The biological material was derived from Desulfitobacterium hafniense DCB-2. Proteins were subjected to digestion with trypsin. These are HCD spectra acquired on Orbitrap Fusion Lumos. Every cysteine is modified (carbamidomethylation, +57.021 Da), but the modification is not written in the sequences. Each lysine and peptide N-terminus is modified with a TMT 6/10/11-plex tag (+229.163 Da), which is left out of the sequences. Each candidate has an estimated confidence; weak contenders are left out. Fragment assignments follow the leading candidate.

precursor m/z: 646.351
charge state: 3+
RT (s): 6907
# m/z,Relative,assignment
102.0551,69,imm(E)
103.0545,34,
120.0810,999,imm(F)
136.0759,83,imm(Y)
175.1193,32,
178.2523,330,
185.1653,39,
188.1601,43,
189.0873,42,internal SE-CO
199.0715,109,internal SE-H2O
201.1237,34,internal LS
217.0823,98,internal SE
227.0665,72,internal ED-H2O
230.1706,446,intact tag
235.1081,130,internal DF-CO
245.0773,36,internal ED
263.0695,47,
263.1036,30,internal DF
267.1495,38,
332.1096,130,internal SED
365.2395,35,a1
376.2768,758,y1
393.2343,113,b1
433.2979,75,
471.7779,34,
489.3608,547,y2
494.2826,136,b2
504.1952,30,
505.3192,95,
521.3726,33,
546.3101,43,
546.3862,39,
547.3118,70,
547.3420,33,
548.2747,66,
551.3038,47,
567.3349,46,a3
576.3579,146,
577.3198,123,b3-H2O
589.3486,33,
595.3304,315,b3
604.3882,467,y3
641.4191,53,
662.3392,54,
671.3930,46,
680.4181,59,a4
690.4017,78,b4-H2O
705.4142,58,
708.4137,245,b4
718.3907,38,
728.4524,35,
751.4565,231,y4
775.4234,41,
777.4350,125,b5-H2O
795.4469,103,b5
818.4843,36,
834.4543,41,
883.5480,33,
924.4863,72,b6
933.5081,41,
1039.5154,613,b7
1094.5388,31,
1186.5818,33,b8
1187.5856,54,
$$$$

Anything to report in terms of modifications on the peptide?
No, nothing to report.

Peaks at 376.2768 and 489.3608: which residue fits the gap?
Measured gap 113.0840 versus residue mass 113.0841: a match to leucine or isoleucine (L/I).

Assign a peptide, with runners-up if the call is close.
YTTLSEDFFDLK
Certainty: confident

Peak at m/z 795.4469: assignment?
The ion b5 accounts for m/z 795.4469: the first 5 residues (YTTLS), charge 1+.

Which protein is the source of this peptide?
Transcriptional regulator, PadR-like family (Dhaf_0838, B8FX15), residues 234 to 245.